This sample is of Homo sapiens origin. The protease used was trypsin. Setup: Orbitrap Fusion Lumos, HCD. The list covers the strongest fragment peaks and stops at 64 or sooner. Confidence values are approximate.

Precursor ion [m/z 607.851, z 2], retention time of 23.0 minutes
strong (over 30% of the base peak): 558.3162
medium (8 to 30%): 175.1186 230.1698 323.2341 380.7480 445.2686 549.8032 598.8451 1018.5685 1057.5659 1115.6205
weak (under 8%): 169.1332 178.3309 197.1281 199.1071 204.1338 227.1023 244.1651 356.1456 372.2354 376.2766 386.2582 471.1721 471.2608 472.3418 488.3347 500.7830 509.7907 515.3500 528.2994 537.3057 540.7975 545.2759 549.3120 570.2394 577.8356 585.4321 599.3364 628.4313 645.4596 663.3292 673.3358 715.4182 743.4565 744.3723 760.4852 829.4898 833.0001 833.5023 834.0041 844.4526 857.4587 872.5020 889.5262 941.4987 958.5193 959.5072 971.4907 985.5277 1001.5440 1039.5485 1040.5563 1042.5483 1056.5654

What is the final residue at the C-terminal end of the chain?
Arginine, R.

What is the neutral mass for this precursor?
1213.687 Da, which is the difference m/z − 1.00728 multiplied by 2.

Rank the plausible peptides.
VPEEDLK[TMT6plex]R, almost certain

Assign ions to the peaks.
175.1186 → y1
645.4596 → y3
760.4852 → y4
380.7480 → y4^2+
889.5262 → y5
445.2686 → y5^2+
1018.5685 → y6
509.7907 → y6^2+
1115.6205 → y7
558.3162 → y7^2+
197.1281 → b2
570.2394 → b5
515.3500 → y2-NH3
628.4313 → y3-NH3
743.4565 → y4-NH3
372.2354 → y4-NH3^2+
872.5020 → y5-NH3
1001.5440 → y6-NH3
500.7830 → y6-H2O^2+
549.3120 → y7-H2O^2+
549.8032 → y7-NH3^2+
169.1332 → a2
598.8451 → parent-H2O^2+
599.3364 → parent-NH3^2+
199.1071 → PE-CO internal
227.1023 → PE internal
356.1456 → PEE internal
471.1721 → PEED internal
715.4182 → EDLK[TMT6plex] internal
230.1698 → intact tag

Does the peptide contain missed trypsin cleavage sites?
1, after K7.

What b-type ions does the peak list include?
b2 and b5.